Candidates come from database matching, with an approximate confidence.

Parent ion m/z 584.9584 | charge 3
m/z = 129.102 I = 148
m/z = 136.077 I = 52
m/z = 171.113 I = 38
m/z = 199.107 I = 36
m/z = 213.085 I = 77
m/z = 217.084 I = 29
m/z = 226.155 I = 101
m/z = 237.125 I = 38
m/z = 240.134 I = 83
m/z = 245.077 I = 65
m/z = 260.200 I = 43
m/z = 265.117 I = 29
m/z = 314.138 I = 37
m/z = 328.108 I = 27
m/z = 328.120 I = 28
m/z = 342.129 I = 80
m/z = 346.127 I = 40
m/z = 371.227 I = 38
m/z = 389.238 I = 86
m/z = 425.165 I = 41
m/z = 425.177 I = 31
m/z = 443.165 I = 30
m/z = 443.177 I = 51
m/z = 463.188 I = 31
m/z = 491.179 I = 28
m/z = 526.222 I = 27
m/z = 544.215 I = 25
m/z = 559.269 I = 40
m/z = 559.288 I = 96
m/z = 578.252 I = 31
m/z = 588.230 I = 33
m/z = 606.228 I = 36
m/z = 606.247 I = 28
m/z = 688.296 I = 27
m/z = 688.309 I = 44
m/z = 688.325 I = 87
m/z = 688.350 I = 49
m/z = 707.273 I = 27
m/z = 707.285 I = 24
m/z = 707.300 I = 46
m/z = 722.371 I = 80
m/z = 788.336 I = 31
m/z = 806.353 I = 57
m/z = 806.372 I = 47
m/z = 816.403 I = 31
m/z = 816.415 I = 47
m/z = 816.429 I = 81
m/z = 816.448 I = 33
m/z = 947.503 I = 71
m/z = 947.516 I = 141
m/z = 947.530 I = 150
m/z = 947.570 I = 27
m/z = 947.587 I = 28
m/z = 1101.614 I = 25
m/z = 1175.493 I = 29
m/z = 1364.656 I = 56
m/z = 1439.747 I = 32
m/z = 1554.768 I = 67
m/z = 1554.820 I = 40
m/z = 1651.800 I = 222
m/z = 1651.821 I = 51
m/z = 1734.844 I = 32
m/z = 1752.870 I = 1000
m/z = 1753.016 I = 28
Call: TPDETYVPKAFDEKL
Confidence: confident
Close rivals: none
Formula: C80H121N17O27; Calculated mass: 1751.8618 Da; Error: -4.8 ppm; Intensity explained: 54%; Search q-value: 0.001; Organism: Bos taurus; Precursor neutral mass: 1751.853 Da; Residues whose order the peaks leave open: P8-K9, A10-D12, K14-L15
Peak identities: [(260.200, "y2"), (389.238, "y3"), (722.371, "y6"), (947.516, "y8"), (1439.747, "y12"), (1554.768, "y13"), (1651.821, "y14"), (199.107, "b2"), (314.138, "b3"), (443.177, "b4"), (544.215, "b5"), (707.285, "b6"), (806.353, "b7"), (1364.656, "b12"), (371.227, "y3-18"), (425.165, "b4-18"), (526.222, "b5-18"), (788.336, "b7-18"), (171.113, "a2"), (1752.870, "precursor"), (342.129, "internal-PDE"), (346.127, "internal-DET"), (559.288, "internal-PKAFD"), (688.325, "internal-PKAFDE"), (136.077, "imm Y")]

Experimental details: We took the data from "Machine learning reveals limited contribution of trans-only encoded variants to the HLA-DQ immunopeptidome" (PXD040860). The sample was sourced from Homo sapiens. Recorded for this sample: run type: fraction series; strain: IHW09072; material: HLA-homozygous B lymphoblastoid cells; medium: RPMI with 15% fetal bovine serum and sodium pyruvate; extract: HLA-DQ-bound peptides (SPVL3 antibody affinity eluate); fraction: RP-HPLC fraction 22. These peptides were analyzed without prior protease digestion. Instrument | TripleTOF 5600.